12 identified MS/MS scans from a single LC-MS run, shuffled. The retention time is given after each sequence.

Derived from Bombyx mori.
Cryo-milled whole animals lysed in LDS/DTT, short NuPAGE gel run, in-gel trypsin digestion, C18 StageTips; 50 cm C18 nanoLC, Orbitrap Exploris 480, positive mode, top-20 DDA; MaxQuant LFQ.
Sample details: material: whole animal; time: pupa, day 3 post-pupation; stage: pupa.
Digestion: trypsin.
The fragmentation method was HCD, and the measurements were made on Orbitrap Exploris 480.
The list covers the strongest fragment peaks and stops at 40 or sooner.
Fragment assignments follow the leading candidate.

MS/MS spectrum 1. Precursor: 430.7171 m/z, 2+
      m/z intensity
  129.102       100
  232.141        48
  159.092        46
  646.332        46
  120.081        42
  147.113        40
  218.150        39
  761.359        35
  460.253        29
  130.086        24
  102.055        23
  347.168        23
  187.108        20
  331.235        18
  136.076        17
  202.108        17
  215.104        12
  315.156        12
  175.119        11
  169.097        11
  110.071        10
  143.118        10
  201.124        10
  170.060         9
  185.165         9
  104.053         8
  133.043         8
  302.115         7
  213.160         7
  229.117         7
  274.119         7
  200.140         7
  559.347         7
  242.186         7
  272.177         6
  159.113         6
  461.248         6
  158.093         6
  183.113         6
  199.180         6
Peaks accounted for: 158.09 -> y1-NH3; 159.09 -> imm. W; 175.12 -> y1; 187.11 -> a2; 215.10 -> b2; 232.14 -> y2; 315.16 -> y5-NH3++; 347.17 -> y3; 460.25 -> y4; 646.33 -> y5; 761.36 -> y6
Potential peptides:
- VDWLDGR | firm, 99%
tR = 65.3 min

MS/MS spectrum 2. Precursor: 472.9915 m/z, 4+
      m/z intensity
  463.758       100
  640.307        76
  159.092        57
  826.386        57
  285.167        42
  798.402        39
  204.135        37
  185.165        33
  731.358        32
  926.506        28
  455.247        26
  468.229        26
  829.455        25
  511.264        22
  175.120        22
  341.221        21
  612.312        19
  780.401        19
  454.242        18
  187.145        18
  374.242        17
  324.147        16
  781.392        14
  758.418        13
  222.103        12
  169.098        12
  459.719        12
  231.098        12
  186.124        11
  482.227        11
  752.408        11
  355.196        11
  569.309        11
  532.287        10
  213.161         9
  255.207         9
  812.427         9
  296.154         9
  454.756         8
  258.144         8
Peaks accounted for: 159.09 -> imm. W; 169.10 -> PA internal; 258.14 -> y2-NH3; 285.17 -> b2; 296.15 -> WH-CO internal; 324.15 -> WH internal; 355.20 -> y9+++; 454.24 -> PAER internal; 454.76 -> y8-H2O++; 455.25 -> y8-NH3++; 463.76 -> y8++; 482.23 -> b7++; 511.26 -> b4; 532.29 -> y9++; 612.31 -> a5; 640.31 -> b5; 758.42 -> y6; 812.43 -> y7-NH3; 826.39 -> b6; 829.46 -> y7; 926.51 -> y8
Potential peptides:
- RQPEEWHPAERPTQK | firm, 99%
tR = 29.4 min

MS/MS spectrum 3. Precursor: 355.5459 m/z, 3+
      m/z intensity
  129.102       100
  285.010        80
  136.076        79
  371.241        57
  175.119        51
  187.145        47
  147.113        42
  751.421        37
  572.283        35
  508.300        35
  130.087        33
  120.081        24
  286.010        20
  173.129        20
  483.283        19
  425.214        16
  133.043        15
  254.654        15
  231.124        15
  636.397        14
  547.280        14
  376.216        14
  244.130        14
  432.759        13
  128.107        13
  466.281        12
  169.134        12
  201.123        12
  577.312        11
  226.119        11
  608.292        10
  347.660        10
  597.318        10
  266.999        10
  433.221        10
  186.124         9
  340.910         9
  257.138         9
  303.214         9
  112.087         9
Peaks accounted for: 112.09 -> imm. R-NH3; 173.13 -> a2; 175.12 -> y1; 186.12 -> y3++; 201.12 -> b2; 254.65 -> y4++; 371.24 -> y3; 376.22 -> y6++; 432.76 -> y7++; 483.28 -> y8++; 508.30 -> y4; 636.40 -> y5; 751.42 -> y6
Potential peptides:
- VTIDKHPVR | firm, 99%
tR = 26.4 min

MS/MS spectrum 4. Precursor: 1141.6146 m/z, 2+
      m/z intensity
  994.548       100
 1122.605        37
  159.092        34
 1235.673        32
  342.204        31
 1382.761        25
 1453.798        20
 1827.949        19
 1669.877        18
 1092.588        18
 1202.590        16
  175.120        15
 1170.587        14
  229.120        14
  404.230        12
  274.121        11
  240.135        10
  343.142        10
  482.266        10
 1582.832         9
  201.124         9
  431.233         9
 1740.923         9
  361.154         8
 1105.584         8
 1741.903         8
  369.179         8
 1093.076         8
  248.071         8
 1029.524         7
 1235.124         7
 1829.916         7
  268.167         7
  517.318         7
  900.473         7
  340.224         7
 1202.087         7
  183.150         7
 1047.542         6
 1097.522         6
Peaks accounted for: 175.12 -> y1; 201.12 -> a2; 229.12 -> b2; 342.20 -> b3; 404.23 -> y4; 517.32 -> y5; 900.47 -> b9; 994.55 -> y10; 1029.52 -> b10-H2O; 1047.54 -> b10; 1105.58 -> y11-NH3; 1122.61 -> y11; 1382.76 -> y13; 1453.80 -> y14; 1582.83 -> y15; 1669.88 -> y16; 1740.92 -> y17; 1827.95 -> y18
Potential peptides:
- LDLISASEAFLQPSGHVISAAR | firm, 99%
tR = 110.9 min

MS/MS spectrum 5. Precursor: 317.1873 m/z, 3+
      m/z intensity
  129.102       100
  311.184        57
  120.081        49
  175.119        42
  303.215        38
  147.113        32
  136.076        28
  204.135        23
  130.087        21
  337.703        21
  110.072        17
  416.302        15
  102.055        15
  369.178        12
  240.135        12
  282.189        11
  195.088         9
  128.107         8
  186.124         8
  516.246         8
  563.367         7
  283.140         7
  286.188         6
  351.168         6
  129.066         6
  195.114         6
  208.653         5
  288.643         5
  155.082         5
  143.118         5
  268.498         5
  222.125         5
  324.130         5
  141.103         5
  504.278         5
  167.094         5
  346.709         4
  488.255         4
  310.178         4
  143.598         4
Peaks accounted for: 102.06 -> a1; 120.08 -> imm. F; 143.60 -> y2-NH3++; 175.12 -> y1; 208.65 -> y3++; 240.14 -> b2-H2O; 282.19 -> y4++; 286.19 -> y2-NH3; 303.22 -> y2; 311.18 -> p-H2O+++; 337.70 -> y5-H2O++; 346.71 -> y5++; 369.18 -> b3-H2O; 416.30 -> y3; 516.25 -> b4-H2O; 563.37 -> y4
Potential peptides:
- EKEFLKR | firm, 99%
tR = 24.2 min

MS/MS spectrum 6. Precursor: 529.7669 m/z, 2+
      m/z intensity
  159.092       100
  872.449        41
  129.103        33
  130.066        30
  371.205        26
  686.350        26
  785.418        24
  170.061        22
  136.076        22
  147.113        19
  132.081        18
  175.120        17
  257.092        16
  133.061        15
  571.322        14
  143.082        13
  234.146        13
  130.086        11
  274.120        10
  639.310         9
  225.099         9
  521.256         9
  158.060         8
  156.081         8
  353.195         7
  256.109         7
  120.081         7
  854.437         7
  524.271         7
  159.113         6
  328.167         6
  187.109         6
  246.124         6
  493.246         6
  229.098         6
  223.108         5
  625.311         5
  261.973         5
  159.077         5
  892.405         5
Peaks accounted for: 129.10 -> y1-H2O; 130.09 -> y1-NH3; 147.11 -> y1; 159.09 -> imm. W; 159.11 -> SV-CO internal; 187.11 -> SV internal; 225.10 -> HS internal; 234.15 -> y2; 246.12 -> a2; 256.11 -> b2-H2O; 274.12 -> b2; 353.20 -> y3-H2O; 371.21 -> y3; 521.26 -> p-NH3++; 571.32 -> y5; 686.35 -> y6; 785.42 -> y7; 854.44 -> y8-H2O; 872.45 -> y8
Potential peptides:
- WSVDSIHSK | firm, 99%
tR = 46.9 min

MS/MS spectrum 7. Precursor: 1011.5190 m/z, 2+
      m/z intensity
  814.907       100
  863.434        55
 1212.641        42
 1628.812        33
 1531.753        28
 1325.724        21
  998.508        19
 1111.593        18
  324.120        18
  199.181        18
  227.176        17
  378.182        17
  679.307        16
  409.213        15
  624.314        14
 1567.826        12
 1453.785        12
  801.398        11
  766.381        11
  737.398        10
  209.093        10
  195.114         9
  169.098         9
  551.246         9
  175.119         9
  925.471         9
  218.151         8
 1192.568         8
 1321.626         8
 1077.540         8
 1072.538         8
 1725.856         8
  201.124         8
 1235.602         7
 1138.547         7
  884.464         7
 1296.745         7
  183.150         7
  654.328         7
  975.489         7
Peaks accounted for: 175.12 -> y1; 209.09 -> b2-H2O; 324.12 -> b3-H2O; 551.25 -> b5-H2O; 624.31 -> y5; 679.31 -> b6-H2O; 737.40 -> y6; 884.46 -> y7; 998.51 -> y8; 1111.59 -> y9; 1212.64 -> y10; 1325.72 -> y11; 1453.79 -> y12; 1567.83 -> y13
Potential peptides:
- EPDLNQLTLNFLSQSFR | firm, 99%
tR = 114.3 min

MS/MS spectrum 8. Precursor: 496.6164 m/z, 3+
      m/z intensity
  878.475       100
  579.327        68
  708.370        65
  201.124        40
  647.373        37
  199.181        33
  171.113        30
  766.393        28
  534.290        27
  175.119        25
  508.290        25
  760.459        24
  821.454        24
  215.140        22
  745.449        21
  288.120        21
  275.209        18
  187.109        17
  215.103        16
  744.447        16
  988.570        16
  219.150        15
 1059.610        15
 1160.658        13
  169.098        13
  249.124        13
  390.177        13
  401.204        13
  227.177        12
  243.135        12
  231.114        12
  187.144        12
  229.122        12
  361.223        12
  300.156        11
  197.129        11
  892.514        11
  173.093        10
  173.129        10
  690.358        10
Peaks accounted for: 187.11 -> a2; 215.10 -> b2; 275.21 -> y2; 288.12 -> TAD internal; 300.16 -> ADI internal; 401.20 -> DITA internal; 534.29 -> y5; 647.37 -> y6; 760.46 -> y7; 988.57 -> y9; 1059.61 -> y10; 1160.66 -> y11
Potential peptides:
- VDITADIILSGDKK | firm, 99%
tR = 84.6 min

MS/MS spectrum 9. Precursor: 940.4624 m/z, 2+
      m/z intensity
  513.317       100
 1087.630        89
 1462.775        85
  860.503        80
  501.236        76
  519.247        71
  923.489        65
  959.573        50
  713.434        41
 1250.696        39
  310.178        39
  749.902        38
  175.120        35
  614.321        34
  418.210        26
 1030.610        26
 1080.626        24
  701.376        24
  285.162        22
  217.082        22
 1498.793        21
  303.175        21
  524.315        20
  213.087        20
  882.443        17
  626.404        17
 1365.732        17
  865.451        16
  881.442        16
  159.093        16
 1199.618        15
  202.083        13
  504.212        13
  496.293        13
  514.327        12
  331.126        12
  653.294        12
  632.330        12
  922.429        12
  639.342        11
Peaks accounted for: 175.12 -> y1; 202.08 -> NS internal; 213.09 -> PD internal; 217.08 -> b2; 331.13 -> b3; 496.29 -> y4-NH3; 504.21 -> PDYGA internal; 513.32 -> y4; 626.40 -> y5; 713.43 -> y6; 860.50 -> y7; 959.57 -> y8; 1030.61 -> y9; 1087.63 -> y10; 1250.70 -> y11; 1365.73 -> y12; 1462.78 -> y13
Potential peptides:
- DTNSPDYGAVFSLPIQR | firm, 99%
tR = 106.0 min

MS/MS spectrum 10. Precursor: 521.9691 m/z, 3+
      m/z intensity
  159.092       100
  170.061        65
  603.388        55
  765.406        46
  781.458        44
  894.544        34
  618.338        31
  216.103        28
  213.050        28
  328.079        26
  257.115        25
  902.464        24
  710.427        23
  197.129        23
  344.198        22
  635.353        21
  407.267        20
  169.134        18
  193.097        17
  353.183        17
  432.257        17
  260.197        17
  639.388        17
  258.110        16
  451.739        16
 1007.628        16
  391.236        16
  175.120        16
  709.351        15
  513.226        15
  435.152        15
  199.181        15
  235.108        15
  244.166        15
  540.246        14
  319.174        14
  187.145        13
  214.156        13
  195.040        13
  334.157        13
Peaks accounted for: 159.09 -> imm. W; 187.15 -> y3++; 260.20 -> y2; 391.24 -> y7++; 540.25 -> b4-NH3; 639.39 -> y5; 710.43 -> y6; 781.46 -> y7; 894.54 -> y8; 1007.63 -> y9
Potential peptides:
- WEQLLLAAHELLK | firm, 99%
tR = 107.9 min

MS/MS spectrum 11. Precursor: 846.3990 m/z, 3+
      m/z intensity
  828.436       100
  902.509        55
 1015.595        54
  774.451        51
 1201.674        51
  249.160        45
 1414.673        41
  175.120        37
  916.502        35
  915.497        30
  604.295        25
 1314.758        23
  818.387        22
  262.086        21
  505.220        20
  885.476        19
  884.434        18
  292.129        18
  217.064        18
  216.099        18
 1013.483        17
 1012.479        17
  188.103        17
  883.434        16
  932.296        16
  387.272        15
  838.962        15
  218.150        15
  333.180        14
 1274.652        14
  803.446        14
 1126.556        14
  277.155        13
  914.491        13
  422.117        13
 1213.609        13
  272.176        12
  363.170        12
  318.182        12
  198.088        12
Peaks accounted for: 175.12 -> y1; 198.09 -> b2-CH4SO; 262.09 -> b2; 363.17 -> AYQ internal; 387.27 -> y3; 422.12 -> b3; 774.45 -> y7; 803.45 -> y13++; 838.96 -> y14++; 885.48 -> y8-NH3; 902.51 -> y8; 932.30 -> b7; 1015.60 -> y9; 1201.67 -> y10; 1314.76 -> y11
Potential peptides:
- M(ox)NC(cam)M(ox)EYAYQLWLQGSKDIVR | good, 90%
tR = 100.0 min

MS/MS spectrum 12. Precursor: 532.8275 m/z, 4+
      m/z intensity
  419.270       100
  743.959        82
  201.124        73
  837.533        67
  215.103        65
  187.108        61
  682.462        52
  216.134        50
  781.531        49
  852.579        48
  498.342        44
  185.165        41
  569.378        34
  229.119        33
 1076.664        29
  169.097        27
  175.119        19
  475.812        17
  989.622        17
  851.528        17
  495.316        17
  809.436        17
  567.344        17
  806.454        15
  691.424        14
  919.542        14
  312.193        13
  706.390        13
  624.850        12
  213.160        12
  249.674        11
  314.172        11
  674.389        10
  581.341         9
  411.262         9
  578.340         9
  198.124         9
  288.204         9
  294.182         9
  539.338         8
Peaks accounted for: 169.10 -> AP internal; 175.12 -> y1; 185.17 -> VI-CO internal; 187.11 -> a2; 198.12 -> SK-H2O internal; 201.12 -> IS internal; 213.16 -> VI internal; 215.10 -> b2; 216.13 -> SK internal; 249.67 -> y4++; 288.20 -> y2; 294.18 -> PTL-H2O internal; 312.19 -> PTL internal; 314.17 -> b3; 411.26 -> PTLV internal; 495.32 -> y9++; 498.34 -> y4; 569.38 -> y5; 674.39 -> b13++; 682.46 -> y6; 743.96 -> y14++; 781.53 -> y7; 851.53 -> y16++; 989.62 -> y9; 1076.66 -> y10
Potential peptides:
- VDVISKPTLVSHAVIAPILR | firm, 99%
tR = 93.3 min